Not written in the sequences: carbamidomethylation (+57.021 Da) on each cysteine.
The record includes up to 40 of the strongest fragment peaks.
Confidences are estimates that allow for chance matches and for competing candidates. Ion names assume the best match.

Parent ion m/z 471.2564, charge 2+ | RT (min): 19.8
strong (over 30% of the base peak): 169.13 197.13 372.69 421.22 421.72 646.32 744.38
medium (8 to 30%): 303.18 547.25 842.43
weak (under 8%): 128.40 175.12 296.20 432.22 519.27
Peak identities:
y1 +R	175.12
y2 +Q	303.18
y3 +E	432.22
y4 +D	547.25
y5 +V	646.32
y7 +PV	842.43
y7 2+	421.72
b2 +VP	197.13
b3 +V	296.20
a2	169.13
Top candidate: VPVVDEQR [firm]
PTMs: none
Precursor mass error: +0.5 ppm
Bonds covered: 7 of 7
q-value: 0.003
Observed mass: 940.498 Da
Residues whose order the peaks leave open: none

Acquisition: The proteins packaged in purified particles of medusavirus, a large DNA virus from hot spring water that infects Acanthamoeba, were identified. A single shotgun proteomics run of the purified virions was acquired. The sample: organism: Medusavirus; material: purified virus particles; extract: whole virion proteins, tryptic digest; genome: AP018495. The protein sample was treated with trypsin for digestion. MS instrument: Q Exactive Plus.